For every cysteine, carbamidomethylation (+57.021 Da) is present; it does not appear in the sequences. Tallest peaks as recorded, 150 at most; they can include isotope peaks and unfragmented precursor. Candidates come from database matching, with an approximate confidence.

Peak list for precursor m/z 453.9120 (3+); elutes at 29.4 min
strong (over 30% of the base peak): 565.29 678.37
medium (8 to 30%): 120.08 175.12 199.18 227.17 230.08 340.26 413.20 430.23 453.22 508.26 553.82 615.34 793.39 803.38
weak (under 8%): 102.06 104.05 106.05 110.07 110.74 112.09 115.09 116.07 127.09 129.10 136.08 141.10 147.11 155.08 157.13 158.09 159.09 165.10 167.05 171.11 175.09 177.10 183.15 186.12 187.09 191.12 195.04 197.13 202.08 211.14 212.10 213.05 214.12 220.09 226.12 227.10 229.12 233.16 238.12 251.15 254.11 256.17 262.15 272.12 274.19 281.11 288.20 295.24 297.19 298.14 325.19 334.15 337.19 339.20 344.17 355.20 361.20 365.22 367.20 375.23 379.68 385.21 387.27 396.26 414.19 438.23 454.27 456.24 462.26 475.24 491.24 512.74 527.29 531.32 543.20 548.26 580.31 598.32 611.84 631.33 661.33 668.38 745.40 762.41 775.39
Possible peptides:
* EAAIAAAFGKPINS: 0.99
Modified residues: none; Elemental formula: C61H98N16O19; Calculated mass: 1358.7194 Da; Precursor error: -3.9 ppm; Bond coverage: 9 of 13; Source protein: Dihydrolipoyl dehydrogenase (PPAR00522_LOCUS5763, A0A6U0UY25); Observed mass: 1358.714 Da; Order not fixed by the main ion series: E1-A3, G9-K10, P11-I12
Peak annotations: 106.05 y1; 220.09 y2; 430.23 y4; 615.34 y6; 762.41 y7; 272.12 b3; 385.21 b4; 456.24 b5; 527.29 b6; 598.32 b7; 745.40 b8; 202.08 y2-H2O; 413.20 y4-NH3; 254.11 b3-H2O; 367.20 b4-H2O; 438.23 b5-H2O; 580.31 b7-H2O; 102.06 a1; 120.08 immonium F
Another precursor seems to contribute: NDIGFWR, 2+, precursor 454.22. Ions: 175.12 y1; 230.08 b2; 361.20 y2; 508.26 y3; 565.29 y4; 678.37 y5; 793.39 y6

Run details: Derived from Polytomella sp. SAG 198.80. Recorded for this sample: strain: SAG 198.80; material: cells; medium: HBP medium with butyrate (1 gC/L); time: exponential growth phase. The proteins had been digested by trypsin. Acquisition instrument: Q Exactive HF.